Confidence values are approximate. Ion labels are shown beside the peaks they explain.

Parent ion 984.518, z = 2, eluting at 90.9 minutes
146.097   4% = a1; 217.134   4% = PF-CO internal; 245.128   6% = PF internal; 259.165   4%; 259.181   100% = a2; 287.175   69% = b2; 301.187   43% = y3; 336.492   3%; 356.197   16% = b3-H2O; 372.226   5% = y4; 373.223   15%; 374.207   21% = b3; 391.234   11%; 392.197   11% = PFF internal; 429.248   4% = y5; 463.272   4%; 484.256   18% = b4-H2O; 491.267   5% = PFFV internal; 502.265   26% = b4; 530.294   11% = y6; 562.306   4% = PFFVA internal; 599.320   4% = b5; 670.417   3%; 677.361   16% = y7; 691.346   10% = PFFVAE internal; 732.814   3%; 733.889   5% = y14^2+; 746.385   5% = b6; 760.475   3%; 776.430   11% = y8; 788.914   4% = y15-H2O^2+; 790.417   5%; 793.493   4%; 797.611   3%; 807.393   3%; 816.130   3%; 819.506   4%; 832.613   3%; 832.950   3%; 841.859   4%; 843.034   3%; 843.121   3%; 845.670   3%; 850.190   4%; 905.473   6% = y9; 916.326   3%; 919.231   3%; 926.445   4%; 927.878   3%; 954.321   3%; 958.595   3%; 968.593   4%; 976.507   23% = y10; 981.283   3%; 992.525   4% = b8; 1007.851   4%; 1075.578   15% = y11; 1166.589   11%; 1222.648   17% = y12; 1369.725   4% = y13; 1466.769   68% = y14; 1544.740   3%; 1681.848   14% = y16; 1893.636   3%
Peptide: (+26.02)-FLSQPFFVAEVFTGAPGK (probable, 85%)
Modifications: an acetaldehyde adduct on the N-terminus; Matched intensity: 80%; Cleavages seen: 14 of 17; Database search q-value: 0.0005; From protein: ATP synthase subunit beta (atpD, P26527); Location: 420-437; Species: Synechocystis sp.; Measured neutral mass: 1967.021 Da

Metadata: Taxonomy: Synechocystis sp. PCC 6803 substr. GT-I. Conditions of this sample: strain: PCC 6803 substrain GT-I; material: cells; medium: BG-11; setting: turbidostat photobioreactor, artificial day-night light regime, 7% CO2. For digestion, trypsin was used. Data were collected with HCD fragmentation on Q Exactive HF.